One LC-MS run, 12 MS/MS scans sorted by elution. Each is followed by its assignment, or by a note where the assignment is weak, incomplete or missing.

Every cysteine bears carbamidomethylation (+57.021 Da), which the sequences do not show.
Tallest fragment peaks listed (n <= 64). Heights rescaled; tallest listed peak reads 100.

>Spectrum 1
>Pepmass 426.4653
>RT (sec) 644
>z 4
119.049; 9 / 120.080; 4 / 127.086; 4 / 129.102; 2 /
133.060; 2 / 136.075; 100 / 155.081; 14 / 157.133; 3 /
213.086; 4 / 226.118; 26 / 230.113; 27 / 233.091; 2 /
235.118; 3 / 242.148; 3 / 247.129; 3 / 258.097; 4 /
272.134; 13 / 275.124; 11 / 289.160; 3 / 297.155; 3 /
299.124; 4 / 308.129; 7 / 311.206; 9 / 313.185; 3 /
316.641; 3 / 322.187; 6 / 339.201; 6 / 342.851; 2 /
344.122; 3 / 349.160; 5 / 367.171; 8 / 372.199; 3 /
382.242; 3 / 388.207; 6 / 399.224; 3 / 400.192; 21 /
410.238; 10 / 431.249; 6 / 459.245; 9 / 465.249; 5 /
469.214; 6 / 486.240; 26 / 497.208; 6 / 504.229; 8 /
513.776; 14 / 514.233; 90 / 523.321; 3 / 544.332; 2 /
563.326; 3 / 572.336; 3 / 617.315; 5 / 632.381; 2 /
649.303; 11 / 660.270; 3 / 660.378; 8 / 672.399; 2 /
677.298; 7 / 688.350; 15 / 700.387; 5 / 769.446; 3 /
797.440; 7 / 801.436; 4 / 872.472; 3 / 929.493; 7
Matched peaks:
544.332,y4
672.399,y5 +Q
801.436,y6 +E
872.472,y7 +A
929.493,y8 +G
465.249,y8 2+
233.091,b2 +MT
Best hit: MTGARPCGAEQRRGR (0.90)
Formula: C65H115N29O21S2
Cleavages seen: 6 of 14
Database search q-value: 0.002
Residues whose order the peaks leave open: M1-T2, G3-C7, R12-R15

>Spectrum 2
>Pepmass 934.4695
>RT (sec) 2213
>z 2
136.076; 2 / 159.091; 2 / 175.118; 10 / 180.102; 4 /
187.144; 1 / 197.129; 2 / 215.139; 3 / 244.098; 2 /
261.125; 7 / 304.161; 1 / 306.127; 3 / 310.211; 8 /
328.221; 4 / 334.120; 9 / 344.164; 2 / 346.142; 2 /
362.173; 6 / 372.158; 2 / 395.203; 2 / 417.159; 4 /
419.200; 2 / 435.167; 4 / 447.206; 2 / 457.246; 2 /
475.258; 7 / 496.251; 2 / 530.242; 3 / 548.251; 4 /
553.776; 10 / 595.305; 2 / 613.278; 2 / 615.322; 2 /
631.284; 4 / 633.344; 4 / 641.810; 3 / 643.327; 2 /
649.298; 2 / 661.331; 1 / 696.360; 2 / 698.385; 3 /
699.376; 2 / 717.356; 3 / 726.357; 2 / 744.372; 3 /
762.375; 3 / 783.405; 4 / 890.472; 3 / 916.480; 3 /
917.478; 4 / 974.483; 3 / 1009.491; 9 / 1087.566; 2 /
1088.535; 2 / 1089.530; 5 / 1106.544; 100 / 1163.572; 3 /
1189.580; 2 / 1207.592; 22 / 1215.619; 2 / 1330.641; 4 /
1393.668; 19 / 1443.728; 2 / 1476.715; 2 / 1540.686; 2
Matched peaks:
175.118,y1 +R
395.203,y3 +GY
496.251,y4 +T
696.360,y6 +TV
783.405,y7 +S
1009.491,y9 +PE
1106.544,y10 +P
553.776,y10 2+
1207.592,y11 +T
1393.668,y12 +W
1540.686,y13 +M[Oxidation]
215.139,b2 +IT
328.221,b3 +I
475.258,b4 +M[Oxidation]
661.331,b5 +W
762.375,b6 +T
1088.535,y10-H2O
1089.530,y10-NH3
1189.580,y11-H2O
1476.715,y13-CH4SO
197.129,b2-H2O
310.211,b3-H2O
457.246,b4-H2O
643.327,b5-H2O
698.385,b6-CH4SO
744.372,b6-H2O
187.144,a2
633.344,a5
261.125,internal IM[Oxidation]
306.127,internal M[Oxidation]W-CO
334.120,internal M[Oxidation]W
344.164,internal TIM[Oxidation]-H2O
362.173,internal TIM[Oxidation]
417.159,internal M[Oxidation]WT-H2O
435.167,internal M[Oxidation]WT
447.206,internal IM[Oxidation]W
548.251,internal TIM[Oxidation]W
136.076,immonium Y
159.091,immonium W
Best hit: ITIM[Oxidation]WTPPESTVTGYR (0.99)
Formula: C84H130N20O26S
Cleavages seen: 11 of 15
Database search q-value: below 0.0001
Residues whose order the peaks leave open: I1-T2, P8-E9, T11-V12, G14-Y15

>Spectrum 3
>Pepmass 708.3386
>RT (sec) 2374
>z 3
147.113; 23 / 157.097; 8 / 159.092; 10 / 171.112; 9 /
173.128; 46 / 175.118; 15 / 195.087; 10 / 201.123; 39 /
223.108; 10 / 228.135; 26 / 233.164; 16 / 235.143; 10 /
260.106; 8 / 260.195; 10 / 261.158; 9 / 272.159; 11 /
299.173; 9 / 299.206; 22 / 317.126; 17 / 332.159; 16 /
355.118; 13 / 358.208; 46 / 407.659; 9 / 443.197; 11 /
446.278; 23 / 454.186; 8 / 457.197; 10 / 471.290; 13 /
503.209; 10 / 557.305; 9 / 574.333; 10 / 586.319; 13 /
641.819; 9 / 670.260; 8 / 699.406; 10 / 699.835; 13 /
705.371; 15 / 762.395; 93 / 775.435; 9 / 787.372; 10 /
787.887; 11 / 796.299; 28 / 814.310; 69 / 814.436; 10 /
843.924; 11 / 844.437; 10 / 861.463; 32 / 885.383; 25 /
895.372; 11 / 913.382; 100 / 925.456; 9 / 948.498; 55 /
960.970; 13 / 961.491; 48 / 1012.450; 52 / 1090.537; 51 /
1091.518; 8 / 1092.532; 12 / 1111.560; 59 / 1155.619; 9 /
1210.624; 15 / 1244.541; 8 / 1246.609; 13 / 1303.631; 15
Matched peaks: no ion series assigned
Best hit: no confident match

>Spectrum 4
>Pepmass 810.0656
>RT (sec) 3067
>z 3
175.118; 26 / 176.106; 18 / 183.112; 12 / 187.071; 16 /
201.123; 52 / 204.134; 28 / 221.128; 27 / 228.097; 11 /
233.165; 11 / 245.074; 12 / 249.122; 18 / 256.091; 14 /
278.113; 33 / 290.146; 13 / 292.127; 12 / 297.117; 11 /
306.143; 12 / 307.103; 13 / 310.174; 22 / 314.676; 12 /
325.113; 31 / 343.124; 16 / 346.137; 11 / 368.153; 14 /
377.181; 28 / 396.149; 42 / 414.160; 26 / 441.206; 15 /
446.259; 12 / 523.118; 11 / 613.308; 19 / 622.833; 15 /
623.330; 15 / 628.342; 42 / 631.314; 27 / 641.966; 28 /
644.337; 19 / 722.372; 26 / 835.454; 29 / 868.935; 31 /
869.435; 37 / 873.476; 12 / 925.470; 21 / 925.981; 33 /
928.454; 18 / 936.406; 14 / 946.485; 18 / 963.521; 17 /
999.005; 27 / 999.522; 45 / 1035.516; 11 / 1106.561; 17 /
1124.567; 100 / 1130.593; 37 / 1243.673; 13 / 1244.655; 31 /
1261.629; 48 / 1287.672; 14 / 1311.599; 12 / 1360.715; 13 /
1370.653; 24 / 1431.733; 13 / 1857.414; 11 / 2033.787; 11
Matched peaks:
310.174,y2 +YK
928.454,y8
1124.567,y10 +PV
1261.629,y11 +H
631.314,y11 2+
1360.715,y12 +V
1431.733,y13 +A
868.935,y16 2+ +SAF
925.470,y17 2+ +L
999.005,y18 2+ +F
187.071,b2 +EG
1106.561,y10-H2O
256.091,b3-H2O
343.124,b4-H2O
414.160,b5-H2O
306.143,internal SAF
377.181,internal SAFA
869.435,y16 2+ M+1
Best hit: EGSSAFLSAFAVHPVSEGTLMYK (0.90)
Formula: C110H166N26O34S
Cleavages seen: 10 of 22
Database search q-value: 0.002
Residues whose order the peaks leave open: E1-G2, S3-A5, S8-F10, P14-V15, S16-M21, Y22-K23
Looks chimeric with: FTDEYQLFEELGK [z=2] - y2 204.134, b2 249.122, y4 446.259, y6 722.372, y7 835.454, y11 1370.653

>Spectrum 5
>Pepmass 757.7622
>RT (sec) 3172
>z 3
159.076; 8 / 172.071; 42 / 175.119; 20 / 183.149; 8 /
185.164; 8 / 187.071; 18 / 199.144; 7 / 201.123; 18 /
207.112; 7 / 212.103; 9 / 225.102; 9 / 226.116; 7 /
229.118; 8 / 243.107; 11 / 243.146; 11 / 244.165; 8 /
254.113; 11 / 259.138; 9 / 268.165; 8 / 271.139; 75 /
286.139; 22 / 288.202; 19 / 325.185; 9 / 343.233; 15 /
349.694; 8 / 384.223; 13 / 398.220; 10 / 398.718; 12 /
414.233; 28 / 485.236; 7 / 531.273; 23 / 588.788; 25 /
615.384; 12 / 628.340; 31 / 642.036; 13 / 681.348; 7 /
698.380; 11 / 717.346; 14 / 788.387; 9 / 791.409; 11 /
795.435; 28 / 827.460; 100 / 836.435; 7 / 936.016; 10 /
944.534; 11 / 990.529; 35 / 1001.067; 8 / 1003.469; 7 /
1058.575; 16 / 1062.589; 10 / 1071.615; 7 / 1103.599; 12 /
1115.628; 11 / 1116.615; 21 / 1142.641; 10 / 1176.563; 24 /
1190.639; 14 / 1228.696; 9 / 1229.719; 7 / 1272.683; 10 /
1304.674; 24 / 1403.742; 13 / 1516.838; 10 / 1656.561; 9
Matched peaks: no ion series assigned
Best hit: not identified

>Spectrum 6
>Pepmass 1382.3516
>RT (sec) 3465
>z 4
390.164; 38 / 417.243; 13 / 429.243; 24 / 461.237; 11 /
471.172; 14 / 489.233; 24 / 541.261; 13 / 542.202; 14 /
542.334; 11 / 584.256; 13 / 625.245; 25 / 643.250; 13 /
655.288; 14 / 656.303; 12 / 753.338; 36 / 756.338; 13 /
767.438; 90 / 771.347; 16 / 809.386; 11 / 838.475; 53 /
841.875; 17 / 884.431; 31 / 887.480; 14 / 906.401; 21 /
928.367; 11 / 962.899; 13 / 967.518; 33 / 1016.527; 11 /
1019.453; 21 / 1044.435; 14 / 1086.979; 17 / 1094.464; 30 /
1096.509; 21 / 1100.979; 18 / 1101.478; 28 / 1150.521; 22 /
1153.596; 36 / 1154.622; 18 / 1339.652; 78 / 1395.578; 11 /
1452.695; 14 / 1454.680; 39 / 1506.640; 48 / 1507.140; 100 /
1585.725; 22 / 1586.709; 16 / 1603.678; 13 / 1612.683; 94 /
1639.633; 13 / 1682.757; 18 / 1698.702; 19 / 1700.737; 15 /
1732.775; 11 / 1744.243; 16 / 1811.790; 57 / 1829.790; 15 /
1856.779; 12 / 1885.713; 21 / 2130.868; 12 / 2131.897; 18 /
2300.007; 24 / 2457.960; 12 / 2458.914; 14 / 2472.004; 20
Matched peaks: no ion series assigned
Best hit: no reliable match

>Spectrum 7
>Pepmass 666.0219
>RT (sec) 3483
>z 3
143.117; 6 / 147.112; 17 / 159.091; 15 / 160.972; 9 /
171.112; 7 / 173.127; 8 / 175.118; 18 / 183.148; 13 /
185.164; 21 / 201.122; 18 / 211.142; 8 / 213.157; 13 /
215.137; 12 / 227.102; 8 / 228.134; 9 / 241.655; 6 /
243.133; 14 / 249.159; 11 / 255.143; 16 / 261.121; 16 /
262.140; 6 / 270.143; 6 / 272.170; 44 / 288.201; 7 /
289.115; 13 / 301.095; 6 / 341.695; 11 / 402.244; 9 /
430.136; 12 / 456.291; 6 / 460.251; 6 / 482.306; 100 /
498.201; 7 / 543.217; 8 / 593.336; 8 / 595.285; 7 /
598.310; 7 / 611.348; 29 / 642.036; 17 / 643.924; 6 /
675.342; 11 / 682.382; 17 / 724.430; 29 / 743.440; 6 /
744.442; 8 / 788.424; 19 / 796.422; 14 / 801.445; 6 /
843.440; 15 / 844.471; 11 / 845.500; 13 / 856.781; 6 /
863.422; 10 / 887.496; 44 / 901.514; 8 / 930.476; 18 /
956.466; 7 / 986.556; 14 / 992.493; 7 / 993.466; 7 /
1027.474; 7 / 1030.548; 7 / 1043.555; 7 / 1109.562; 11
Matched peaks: no ion series assigned
Best hit: unknown

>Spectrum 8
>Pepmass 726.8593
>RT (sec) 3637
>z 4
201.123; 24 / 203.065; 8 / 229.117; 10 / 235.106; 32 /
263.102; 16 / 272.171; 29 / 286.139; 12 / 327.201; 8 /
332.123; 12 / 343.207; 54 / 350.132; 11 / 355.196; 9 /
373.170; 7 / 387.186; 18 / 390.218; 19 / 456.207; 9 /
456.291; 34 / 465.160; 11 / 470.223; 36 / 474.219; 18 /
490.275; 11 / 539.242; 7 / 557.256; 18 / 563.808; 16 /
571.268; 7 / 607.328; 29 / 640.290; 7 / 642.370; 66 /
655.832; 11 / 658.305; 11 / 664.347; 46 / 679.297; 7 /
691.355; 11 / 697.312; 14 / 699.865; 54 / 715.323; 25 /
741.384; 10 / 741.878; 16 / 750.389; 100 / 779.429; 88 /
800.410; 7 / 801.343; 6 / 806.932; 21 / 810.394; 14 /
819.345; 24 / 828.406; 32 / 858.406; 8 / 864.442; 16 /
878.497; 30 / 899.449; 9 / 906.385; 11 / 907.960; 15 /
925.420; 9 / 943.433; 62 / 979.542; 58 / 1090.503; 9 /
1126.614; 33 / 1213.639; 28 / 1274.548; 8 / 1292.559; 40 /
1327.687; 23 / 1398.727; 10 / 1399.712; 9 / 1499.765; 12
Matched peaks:
272.171,y2 +PR
343.207,y3 +A
456.291,y4 +I
642.370,y5 +W
779.429,y6 +H
390.218,y6 2+
878.497,y7 +V
979.542,y8 +T
490.275,y8 2+
1126.614,y9 +F
563.808,y9 2+
1213.639,y10 +S
607.328,y10 2+
1327.687,y11 +N
664.347,y11 2+
1398.727,y12 +A
699.865,y12 2+
1499.765,y13 +T
750.389,y13 2+
806.932,y14 2+ +I
864.442,y15 2+ +D
907.960,y16 2+ +S
387.186,b4
474.219,b5 +S
571.268,b6 +P
658.305,b7 +S
715.323,b8 +G
828.406,b9 +I
943.433,b10 +D
1090.503,b11 +F
1292.559,b13 +SD
655.832,y11-NH3 2+
691.355,y12-NH3 2+
741.384,y13-H2O 2+
741.878,y13-NH3 2+
899.449,y16-NH3 2+
456.207,b5-H2O
640.290,b7-H2O
697.312,b8-H2O
810.394,b9-H2O
925.420,b10-H2O
1274.548,b13-H2O
800.410,a9
201.123,internal TV
203.065,internal DS
229.117,internal LD
235.106,internal FS
263.102,internal DF
286.139,internal GLD
332.123,internal DFS-H2O
350.132,internal DFS
355.196,internal PSGI
373.170,internal GLDS
465.160,internal DFSD
470.223,internal PSGID
Best hit: TGLDSPSGIDFSDITANSFTVHWIAPR (0.99)
Formula: C130H194N34O42
Cleavages seen: 22 of 26
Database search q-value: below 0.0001
Residues whose order the peaks leave open: T1-D4, P26-R27

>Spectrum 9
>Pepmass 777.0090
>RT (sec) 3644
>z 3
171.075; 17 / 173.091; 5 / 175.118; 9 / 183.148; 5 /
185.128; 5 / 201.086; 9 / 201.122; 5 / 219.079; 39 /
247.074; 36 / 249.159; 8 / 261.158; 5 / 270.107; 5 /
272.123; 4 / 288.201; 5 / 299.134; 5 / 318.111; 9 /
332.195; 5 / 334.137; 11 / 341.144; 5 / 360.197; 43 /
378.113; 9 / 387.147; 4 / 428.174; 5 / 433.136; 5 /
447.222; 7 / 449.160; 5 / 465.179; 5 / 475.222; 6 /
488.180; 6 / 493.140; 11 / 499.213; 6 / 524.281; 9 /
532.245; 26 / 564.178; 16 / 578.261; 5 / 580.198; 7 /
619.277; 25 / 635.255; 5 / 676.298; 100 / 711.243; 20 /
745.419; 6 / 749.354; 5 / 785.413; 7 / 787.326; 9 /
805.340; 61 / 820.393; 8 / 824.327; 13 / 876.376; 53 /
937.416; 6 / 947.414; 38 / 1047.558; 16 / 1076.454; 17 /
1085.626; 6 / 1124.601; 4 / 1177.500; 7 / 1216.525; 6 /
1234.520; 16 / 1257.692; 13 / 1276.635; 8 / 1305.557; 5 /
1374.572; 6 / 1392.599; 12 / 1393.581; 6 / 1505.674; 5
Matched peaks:
175.118,y1 +R
360.197,y4 +GGA
475.222,y5 +D
532.245,y6 +G
619.277,y7 +S
676.298,y8 +G
805.340,y9 +E
876.376,y10 +A
947.414,y11 +A
1076.454,y12 +E
1177.500,y13 +T
1234.520,y14 +G
1305.557,y15 +A
1392.599,y16 +S
1505.674,y17 +L
247.074,b2 +DM
378.113,b3 +M
493.140,b4 +D
564.178,b5 +A
711.243,b6 +F
824.327,b7 +I
937.416,b8 +L
787.326,y9-H2O
1374.572,y16-H2O
219.079,a2
173.091,internal EA-CO
201.086,internal EA
201.122,internal LS
261.158,internal FI
272.123,internal EAA
318.111,internal MDA
332.195,internal AFI
334.137,internal DAF
447.222,internal DAFI
465.179,internal MDAF
Best hit: DMMDAFILSAGTEAAEGSGDGGAR (0.99)
Formula: C94H149N27O38S2
Cleavages seen: 20 of 23
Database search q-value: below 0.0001
Residues whose order the peaks leave open: D1-M2, G21-A23

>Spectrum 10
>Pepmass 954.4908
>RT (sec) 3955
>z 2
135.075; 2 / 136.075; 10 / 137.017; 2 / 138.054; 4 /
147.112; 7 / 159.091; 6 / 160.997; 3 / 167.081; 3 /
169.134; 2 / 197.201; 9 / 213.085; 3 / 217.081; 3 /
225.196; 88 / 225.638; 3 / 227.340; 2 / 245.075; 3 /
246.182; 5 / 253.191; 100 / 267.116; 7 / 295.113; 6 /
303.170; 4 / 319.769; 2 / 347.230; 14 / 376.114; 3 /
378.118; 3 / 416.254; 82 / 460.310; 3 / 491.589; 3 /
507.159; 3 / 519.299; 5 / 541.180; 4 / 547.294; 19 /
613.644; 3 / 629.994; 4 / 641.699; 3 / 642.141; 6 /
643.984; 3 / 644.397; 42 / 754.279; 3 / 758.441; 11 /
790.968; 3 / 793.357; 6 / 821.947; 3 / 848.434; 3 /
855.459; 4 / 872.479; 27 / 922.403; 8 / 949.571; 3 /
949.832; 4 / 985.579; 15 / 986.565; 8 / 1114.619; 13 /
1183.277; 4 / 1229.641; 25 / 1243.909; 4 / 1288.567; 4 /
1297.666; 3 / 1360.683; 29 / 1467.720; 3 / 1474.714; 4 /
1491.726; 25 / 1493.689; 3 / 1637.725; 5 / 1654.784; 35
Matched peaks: no ion series assigned
Best hit: unknown

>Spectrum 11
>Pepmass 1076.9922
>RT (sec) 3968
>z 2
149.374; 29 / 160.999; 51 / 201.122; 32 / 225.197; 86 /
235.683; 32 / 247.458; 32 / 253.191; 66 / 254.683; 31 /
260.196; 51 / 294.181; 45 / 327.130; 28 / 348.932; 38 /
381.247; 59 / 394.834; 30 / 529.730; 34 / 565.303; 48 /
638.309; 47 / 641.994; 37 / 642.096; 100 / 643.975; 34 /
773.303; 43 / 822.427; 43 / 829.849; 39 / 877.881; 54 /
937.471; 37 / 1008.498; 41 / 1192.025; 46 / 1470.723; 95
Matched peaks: no ion series assigned
Best hit: not identified

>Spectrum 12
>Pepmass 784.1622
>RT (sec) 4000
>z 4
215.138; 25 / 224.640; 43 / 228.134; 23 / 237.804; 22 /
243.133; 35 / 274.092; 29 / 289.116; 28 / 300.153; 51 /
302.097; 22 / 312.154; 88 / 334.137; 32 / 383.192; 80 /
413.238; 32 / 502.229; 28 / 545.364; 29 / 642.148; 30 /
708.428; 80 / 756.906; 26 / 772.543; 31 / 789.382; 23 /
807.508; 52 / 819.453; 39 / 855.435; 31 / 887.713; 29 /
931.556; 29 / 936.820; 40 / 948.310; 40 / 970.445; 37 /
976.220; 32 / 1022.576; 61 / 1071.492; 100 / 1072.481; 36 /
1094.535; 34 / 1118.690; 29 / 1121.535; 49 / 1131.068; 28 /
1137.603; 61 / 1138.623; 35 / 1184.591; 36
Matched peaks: no ion series assigned
Best hit: no confident match

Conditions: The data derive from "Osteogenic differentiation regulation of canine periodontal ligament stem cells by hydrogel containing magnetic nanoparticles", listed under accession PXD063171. Species sampled: Canis lupus lupus. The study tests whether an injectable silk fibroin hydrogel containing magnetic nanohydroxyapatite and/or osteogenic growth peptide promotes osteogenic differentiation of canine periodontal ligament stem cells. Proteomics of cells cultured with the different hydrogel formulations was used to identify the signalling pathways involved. The sample: material: periodontal ligament stem cells. Proteins were cut into peptides with trypsin. MS used: Q Exactive.